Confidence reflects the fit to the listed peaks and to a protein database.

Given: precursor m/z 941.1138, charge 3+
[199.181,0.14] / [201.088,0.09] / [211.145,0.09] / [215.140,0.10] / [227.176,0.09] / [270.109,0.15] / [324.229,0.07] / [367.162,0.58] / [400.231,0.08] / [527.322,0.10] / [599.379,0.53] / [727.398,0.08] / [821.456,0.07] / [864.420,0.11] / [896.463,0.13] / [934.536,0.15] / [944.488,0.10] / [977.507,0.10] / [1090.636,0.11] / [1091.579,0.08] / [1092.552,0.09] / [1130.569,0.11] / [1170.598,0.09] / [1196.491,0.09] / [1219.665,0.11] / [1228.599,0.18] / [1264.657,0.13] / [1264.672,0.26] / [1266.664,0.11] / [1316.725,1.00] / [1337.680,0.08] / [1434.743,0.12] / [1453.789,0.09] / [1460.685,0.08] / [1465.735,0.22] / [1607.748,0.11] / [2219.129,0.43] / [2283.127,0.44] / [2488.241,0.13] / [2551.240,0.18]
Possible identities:
1. GDPPGDPM[Oxidation]GDWVQHPEGVLYAAELVR [highly likely]
Chemical formula: C125H185N33O40S
Calculated mass: 2820.3177 Da
Error: +0.7 ppm
Intensity explained: 48%
Bonds covered: 9 of 25
Protein's organism: Streptomyces rimosus
Measured neutral mass: 2820.320 Da
Annotation: 270.109 -> b3; 367.162 -> b4; 727.398 -> y13++; 821.456 -> y7; 934.536 -> y8; 1090.636 -> y10; 1219.665 -> y11; 1316.725 -> y12; 1453.789 -> y13; 2219.129 -> y20-CH4SO; 2283.127 -> y20; 2488.241 -> y23-CH4SO

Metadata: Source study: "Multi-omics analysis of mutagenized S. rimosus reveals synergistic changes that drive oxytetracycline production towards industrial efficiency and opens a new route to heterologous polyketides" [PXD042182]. Sample species: Streptomyces rimosus subsp. rimosus. Experimental condition: material: cells. The proteins underwent trypsin digestion. The instrument was Q Exactive HF. Processing: isotope clusters collapsed and converted to charge 1; other peaks left as measured.